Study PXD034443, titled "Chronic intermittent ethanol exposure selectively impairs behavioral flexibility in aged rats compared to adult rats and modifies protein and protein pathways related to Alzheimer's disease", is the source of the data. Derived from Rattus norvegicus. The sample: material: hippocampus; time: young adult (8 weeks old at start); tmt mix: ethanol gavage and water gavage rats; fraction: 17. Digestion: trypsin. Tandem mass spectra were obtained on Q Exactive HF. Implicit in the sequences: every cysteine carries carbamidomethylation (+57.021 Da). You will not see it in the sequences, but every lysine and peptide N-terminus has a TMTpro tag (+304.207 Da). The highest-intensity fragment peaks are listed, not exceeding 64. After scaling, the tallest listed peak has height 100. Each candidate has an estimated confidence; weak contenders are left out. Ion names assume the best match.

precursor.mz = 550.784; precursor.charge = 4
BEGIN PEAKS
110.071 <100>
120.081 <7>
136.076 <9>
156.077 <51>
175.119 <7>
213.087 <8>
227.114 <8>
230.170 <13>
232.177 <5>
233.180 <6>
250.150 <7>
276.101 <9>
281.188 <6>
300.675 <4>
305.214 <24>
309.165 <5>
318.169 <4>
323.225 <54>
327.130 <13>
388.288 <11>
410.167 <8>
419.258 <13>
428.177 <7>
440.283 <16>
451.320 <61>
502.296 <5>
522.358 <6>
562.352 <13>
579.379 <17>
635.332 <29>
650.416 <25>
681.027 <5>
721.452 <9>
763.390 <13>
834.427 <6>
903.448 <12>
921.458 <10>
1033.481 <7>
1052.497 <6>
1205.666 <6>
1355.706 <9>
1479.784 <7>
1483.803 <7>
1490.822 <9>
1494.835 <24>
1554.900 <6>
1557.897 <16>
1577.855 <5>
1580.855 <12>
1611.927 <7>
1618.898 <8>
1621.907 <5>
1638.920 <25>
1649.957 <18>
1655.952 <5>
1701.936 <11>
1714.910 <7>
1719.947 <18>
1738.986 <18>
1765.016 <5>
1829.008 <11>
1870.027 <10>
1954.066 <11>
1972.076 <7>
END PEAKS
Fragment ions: {"cleaved tag": 305.214, "int. PDN": 327.130, "b1": 419.258, "int. PDNT": 428.177, "y1": 451.320, "b2-H2O": 502.296, "y2-NH3": 562.352, "y2": 579.379, "b3": 635.332, "y3": 650.416, "y4": 721.452, "b4": 763.390, "b5": 834.427, "b6-H2O": 903.448, "b6": 921.458, "b7": 1052.497}
Proposed peptide: NTDQASMPDNTAAQK
Confidence: firm, 99%
Next best: -
Modified residues: only the fixed ones
Explained intensity: 30%
Bonds covered: 10 of 14
Observed mass: 2199.107 Da
Residues whose order the peaks leave open: T2-D3, P8-T11